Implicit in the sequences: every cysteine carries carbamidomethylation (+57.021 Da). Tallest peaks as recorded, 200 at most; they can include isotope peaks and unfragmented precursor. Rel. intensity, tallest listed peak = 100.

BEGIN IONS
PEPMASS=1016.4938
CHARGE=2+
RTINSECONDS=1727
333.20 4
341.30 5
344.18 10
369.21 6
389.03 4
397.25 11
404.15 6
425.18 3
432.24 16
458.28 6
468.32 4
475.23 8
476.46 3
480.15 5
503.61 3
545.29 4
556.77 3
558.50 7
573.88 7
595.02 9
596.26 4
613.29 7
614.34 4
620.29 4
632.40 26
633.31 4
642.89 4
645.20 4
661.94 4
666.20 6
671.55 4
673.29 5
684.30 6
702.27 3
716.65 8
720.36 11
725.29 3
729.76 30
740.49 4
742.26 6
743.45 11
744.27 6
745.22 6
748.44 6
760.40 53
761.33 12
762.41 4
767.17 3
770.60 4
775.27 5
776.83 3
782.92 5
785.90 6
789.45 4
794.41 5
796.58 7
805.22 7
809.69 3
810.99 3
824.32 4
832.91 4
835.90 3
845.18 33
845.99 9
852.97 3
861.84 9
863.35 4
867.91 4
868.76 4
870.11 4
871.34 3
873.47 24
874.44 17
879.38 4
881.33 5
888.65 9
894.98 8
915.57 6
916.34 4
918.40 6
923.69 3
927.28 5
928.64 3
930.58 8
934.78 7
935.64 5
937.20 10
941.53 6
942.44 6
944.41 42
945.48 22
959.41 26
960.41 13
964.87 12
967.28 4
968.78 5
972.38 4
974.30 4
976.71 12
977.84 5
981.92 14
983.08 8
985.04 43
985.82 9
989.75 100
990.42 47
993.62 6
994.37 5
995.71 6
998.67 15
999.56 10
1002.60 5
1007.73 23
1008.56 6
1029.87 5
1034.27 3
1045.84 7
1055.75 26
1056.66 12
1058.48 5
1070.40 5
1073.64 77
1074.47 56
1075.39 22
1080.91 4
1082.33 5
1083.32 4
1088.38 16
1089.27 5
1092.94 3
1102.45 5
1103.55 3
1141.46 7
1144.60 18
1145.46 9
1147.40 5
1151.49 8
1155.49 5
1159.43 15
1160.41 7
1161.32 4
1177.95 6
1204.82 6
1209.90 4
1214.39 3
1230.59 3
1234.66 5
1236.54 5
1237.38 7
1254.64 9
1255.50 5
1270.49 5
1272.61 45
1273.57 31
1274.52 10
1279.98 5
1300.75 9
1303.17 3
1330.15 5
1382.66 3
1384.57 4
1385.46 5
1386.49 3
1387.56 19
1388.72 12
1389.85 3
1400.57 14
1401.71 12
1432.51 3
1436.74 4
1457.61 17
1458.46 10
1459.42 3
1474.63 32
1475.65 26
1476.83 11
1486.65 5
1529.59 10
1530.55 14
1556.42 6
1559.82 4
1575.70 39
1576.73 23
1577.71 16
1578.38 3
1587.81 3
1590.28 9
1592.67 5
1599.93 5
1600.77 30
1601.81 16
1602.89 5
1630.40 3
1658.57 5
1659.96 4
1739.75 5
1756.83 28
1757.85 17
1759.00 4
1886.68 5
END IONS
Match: DEVITSDQAEAIQEAGVEK (confidence 99%)
Modifications: none | Elemental formula: C84H138N22O36 | Monoisotopic mass: 2030.9644 Da | Error: +4.2 ppm | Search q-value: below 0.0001 | Source protein: DNA-directed RNA polymerase subunit beta' (rpoC, A0ABT5US91) | Protein's organism: Eubacterium limosum | Residues whose order the peaks leave open: D1-V3, G16-V17, E18-K19
Matched peaks: 344.18 = b3+; 432.24 = y4+; 632.40 = y6+; 633.31 = y6+ iso1; 760.40 = y7+; 761.33 = y7+ iso1; 845.18 = y16++; 873.47 = y8+; 874.44 = y8+ iso1; 944.41 = y9+; 945.48 = y9+ iso1; 959.41 = b9+; 960.41 = b9+ iso1; 1007.73 = p-H2O++; 1073.64 = y10+; 1074.47 = y10+ iso1; 1088.38 = b10+; 1089.27 = b10+ iso1; 1144.60 = y11+; 1145.46 = y11+ iso1; 1159.43 = b11+; 1160.41 = b11+ iso1; 1254.64 = b12-H2O+ or y12-H2O+; 1272.61 = y12+; 1273.57 = y12+ iso1; 1382.66 = b13-H2O+; 1387.56 = y13+; 1388.72 = y13+ iso1; 1400.57 = b13+; 1401.71 = b13+ iso1; 1474.63 = y14+; 1475.65 = y14+ iso1; 1529.59 = b14+; 1575.70 = y15+; 1576.73 = y15+ iso1; 1600.77 = b15+; 1601.81 = b15+ iso1; 1756.83 = b17+; 1757.85 = b17+ iso1

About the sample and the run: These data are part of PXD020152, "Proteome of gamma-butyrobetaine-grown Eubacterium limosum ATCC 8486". The biological material was derived from Eubacterium limosum. The sample: strain: ATCC 8486; genome: CP019962.1; material: cells; treatment: gamma-butyrobetaine as growth substrate; dose: 50 mM; medium: defined anaerobic low salt medium. Digestion: trypsin. Instrument = Orbitrap Fusion. Expect fragment mass errors of up to 0.5 m/z.